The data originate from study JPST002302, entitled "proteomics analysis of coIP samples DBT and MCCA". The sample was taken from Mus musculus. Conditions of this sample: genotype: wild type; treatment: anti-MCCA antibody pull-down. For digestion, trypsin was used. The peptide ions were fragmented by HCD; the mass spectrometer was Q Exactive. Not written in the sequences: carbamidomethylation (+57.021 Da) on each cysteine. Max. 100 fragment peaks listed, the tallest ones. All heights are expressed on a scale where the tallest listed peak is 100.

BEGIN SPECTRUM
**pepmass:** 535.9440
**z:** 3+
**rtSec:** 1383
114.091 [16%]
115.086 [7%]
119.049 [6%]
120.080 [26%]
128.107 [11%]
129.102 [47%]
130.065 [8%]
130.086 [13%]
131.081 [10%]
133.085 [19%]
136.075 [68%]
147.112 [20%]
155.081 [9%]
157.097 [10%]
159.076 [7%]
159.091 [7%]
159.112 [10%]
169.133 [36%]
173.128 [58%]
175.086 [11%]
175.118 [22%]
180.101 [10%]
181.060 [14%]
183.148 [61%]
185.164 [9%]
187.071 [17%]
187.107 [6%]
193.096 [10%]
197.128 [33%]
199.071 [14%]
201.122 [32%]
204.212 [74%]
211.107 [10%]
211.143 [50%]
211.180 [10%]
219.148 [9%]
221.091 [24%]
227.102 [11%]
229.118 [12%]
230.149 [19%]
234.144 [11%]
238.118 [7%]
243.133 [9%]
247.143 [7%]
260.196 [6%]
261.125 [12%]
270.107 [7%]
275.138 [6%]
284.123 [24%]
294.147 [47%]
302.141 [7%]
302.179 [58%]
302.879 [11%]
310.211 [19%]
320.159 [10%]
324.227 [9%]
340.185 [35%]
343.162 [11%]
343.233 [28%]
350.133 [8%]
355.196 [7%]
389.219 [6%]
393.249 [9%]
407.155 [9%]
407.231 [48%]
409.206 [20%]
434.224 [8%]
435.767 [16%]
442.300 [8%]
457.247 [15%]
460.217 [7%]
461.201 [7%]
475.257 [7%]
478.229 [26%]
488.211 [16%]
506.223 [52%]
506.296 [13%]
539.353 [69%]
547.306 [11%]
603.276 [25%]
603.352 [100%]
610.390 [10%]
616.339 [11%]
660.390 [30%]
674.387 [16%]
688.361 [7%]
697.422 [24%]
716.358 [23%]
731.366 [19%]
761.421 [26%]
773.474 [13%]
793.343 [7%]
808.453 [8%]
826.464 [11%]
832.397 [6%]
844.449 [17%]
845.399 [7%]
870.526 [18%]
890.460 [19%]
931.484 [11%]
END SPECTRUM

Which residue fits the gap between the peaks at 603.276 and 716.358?
The peaks are 113.082 apart, matching leucine or isoleucine (L/I) with residue mass 113.084.

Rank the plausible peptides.
YGVGEPLESAPVLM[+15.9949]K
Probability: 0.99
Alternative assignments: none

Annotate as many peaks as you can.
{"147.112": "y1 +K", "294.147": "y2 +M[+15.9949]", "407.231": "y3 +L", "506.296": "y4 +V", "603.352": "y5 +P", "302.179": "y5++", "674.387": "y6 +A", "761.421": "y7 +S", "890.460": "y8 +E", "221.091": "b2 +YG", "320.159": "b3 +V", "506.223": "b5 +GE", "603.276": "b6 +P", "716.358": "b7 +L", "845.399": "b8 +E", "129.102": "y1-H2O", "130.086": "y1-NH3", "230.149": "y2-CH4SO", "343.233": "y3-CH4SO", "389.219": "y3-H2O", "442.300": "y4-CH4SO", "539.353": "y5-CH4SO", "610.390": "y6-CH4SO", "697.422": "y7-CH4SO", "826.464": "y8-CH4SO", "488.211": "b5-H2O", "193.096": "a2", "478.229": "a5", "688.361": "a7", "284.123": "GEP internal", "310.211": "PVL internal", "340.185": "EPL internal", "343.162": "GVGE internal", "355.196": "SAPV internal", "457.247": "PVLM[+15.9949] internal", "136.075": "imm. Y"}

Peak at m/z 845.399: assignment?
For m/z 845.399, the assignment is b8: the first 8 residues (YGVGEPLE), charge 1+.

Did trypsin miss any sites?
There are none.

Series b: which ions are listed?
b2, b3, b5, b6, b7 and b8.